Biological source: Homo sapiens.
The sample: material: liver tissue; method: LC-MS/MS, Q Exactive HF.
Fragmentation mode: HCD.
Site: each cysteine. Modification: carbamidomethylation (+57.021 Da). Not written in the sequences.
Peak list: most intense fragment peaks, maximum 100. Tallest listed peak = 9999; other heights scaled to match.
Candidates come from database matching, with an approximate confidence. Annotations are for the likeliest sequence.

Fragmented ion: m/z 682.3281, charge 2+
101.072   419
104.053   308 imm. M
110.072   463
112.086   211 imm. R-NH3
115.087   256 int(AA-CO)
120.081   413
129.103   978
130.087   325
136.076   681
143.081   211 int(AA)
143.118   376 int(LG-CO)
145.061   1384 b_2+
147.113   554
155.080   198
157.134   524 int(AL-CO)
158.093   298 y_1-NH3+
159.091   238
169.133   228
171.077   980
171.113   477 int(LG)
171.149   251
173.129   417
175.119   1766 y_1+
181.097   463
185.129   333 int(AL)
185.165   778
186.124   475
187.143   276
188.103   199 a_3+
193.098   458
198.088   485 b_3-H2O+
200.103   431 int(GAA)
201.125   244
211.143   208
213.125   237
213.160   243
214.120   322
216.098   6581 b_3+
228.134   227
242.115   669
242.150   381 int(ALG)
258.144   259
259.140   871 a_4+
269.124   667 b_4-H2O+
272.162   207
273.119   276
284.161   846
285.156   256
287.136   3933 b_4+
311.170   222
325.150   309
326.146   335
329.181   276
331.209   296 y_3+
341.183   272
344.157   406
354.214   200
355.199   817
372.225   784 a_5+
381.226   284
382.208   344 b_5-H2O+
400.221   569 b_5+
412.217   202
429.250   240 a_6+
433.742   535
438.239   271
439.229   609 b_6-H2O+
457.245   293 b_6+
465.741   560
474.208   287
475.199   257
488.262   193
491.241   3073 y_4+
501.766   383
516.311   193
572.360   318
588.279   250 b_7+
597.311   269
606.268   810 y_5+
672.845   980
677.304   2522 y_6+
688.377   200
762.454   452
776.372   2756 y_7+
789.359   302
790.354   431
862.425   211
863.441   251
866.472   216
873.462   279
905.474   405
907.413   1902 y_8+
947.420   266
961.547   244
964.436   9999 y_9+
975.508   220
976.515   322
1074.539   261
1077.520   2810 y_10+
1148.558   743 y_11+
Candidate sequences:
1. SGAALGMVADCGVR (99%)
Molecular formula: C54H94N18O19S2
Calculated monoisotopic mass: 1362.6384 Da
Explained intensity: 66%
Cleavages seen: 11 of 13